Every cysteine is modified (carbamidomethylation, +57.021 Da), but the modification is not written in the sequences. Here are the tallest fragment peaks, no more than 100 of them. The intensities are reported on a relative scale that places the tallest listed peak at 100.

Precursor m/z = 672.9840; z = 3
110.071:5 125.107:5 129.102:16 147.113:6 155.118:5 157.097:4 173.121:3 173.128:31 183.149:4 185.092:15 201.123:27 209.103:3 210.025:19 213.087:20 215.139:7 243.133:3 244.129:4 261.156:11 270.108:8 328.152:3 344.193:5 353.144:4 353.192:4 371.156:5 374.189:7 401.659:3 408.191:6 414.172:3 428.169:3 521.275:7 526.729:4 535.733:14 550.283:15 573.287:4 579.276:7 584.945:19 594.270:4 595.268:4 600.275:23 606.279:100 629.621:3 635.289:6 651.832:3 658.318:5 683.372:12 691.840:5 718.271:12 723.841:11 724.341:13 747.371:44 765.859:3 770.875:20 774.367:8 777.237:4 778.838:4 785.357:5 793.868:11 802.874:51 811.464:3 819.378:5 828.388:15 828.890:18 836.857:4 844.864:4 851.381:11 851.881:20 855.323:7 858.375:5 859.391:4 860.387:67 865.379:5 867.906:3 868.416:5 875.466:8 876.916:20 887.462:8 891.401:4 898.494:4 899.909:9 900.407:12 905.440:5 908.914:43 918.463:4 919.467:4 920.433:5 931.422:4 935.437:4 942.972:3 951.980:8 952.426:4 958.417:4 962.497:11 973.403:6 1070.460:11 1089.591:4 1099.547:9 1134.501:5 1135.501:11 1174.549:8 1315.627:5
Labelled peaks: 147.113 y1 | 261.156 y2 | 408.191 y3 | 521.275 y4 | 747.371 y6 | 374.189 y6^2 | 875.466 y7 | 962.497 y8 | 1099.547 y9 | 550.283 y9^2 | 1315.627 y11 | 658.318 y11^2 | 723.841 y12^2 | 774.367 y13^2 | 802.874 y14^2 | 860.387 y15^2 | 908.914 y16^2 | 606.279 y16^3 | 952.426 y17^2 | 635.289 y17^3 | 201.123 b2 | 129.102 y1-H2O | 244.129 y2-NH3 | 344.193 y3-CH4SO | 683.372 y6-CH4SO | 811.464 y7-CH4SO | 898.494 y8-CH4SO | 691.840 y12-CH4SO^2 | 770.875 y14-CH4SO^2 | 793.868 y14-H2O^2 | 828.388 y15-CH4SO^2 | 851.381 y15-H2O^2 | 851.881 y15-NH3^2 | 876.916 y16-CH4SO^2 | 899.909 y16-H2O^2 | 900.407 y16-NH3^2 | 920.433 y17-CH4SO^2 | 785.357 b8-H2O | 173.128 a2 | 157.097 int. SP-CO | 185.092 int. SP | 213.087 int. PD | 215.139 int. EL-CO | 243.133 int. EL | 270.108 int. PDG | 353.192 int. HSK | 371.156 int. PDGT | 110.071 immonium H | 724.341 y12^2 iso1 | 828.890 y15-CH4SO^2 iso1
Possible sequences:
1) LSPDGTMTDHSKPELM(ox)NK, probability 99%
Modified residues: oxidation on M16 | Formula: C83H137N23O31S2 | Calculated mass: 2015.9292 Da | Error: +0.5 ppm | Matched intensity: 72% | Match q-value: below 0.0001 | Observed mass: 2015.930 Da | Residues whose order the peaks leave open: T8-D9, P13-E14

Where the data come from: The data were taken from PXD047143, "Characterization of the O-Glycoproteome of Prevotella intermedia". Species: Prevotella intermedia ATCC 25611 = DSM 20706. Conditions of this sample: strain: ATCC 25611. Digest: trypsin. Instrument: Orbitrap Fusion Lumos.